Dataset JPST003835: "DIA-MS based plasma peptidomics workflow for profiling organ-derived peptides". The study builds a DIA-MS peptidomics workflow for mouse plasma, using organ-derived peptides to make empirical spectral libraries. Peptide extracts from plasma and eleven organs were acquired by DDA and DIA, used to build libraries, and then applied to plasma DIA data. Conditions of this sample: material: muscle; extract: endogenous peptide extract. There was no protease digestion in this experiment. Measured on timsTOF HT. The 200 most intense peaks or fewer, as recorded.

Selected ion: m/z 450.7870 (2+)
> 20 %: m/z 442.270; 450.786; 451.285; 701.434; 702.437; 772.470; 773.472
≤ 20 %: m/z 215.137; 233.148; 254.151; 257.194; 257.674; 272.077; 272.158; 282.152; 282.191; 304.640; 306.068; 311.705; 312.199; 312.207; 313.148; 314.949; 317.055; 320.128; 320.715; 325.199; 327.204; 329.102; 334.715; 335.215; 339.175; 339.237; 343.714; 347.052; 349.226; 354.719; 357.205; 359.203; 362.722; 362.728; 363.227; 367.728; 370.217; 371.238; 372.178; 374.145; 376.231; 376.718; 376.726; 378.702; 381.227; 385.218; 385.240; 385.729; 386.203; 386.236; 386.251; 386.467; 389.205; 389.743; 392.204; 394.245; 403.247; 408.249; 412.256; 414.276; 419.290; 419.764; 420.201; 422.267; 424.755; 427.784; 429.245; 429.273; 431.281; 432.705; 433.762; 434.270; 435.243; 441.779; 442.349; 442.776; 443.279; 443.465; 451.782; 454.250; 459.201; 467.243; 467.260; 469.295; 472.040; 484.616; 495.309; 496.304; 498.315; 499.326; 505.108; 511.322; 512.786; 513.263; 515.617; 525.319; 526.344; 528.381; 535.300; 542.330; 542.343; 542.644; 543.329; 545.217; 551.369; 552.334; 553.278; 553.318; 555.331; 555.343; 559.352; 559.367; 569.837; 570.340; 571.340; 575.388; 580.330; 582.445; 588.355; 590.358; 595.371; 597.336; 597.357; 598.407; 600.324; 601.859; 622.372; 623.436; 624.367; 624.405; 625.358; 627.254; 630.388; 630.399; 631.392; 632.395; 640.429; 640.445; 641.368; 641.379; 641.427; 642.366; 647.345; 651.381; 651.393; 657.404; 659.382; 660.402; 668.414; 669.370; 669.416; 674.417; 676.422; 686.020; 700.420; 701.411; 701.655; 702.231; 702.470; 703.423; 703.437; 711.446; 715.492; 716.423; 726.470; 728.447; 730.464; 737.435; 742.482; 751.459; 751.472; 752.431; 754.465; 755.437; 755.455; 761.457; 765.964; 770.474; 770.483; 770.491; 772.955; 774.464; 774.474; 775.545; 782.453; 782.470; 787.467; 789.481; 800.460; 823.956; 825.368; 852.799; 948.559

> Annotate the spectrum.
m/z 233.15: y2 +TL
m/z 403.25: y4 +GL
m/z 559.37: y5 +R
m/z 630.40: y6 +A
m/z 701.43: y7 +A
m/z 772.47: y8 +A
m/z 498.32: b5
m/z 555.33: b6 +G
m/z 668.41: b7 +L
m/z 334.72: b7++
m/z 385.24: b8++ +T
m/z 215.14: y2-H2O
m/z 542.33: y5-NH3
m/z 754.47: y8-H2O
m/z 755.46: y8-NH3
m/z 254.15: b3-NH3
m/z 651.39: b7-NH3
m/z 751.46: b8-H2O
m/z 752.43: b8-NH3
m/z 376.23: b8-H2O++
m/z 376.73: b8-NH3++
m/z 640.43: a7
m/z 441.78: parent-H2O++
m/z 442.27: parent-NH3++
m/z 450.79: parent++
m/z 442.78: parent-NH3++ iso1
m/z 443.28: parent-NH3++ iso2
m/z 451.29: parent++ iso1
m/z 543.33: y5-NH3 iso1
m/z 669.42: b7 iso1
m/z 702.44: y7 iso1
m/z 703.44: y7 iso2
m/z 773.47: y8 iso1
m/z 774.47: y8 iso2

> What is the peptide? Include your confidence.
KAAARGLTL (secure)

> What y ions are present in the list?
y2, y4, y5, y6, y7 and y8.

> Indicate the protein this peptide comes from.
Tripeptidyl-peptidase 1 (Tpp1, O89023), residues 345 to 353; it is shared, with other genes numbering 1.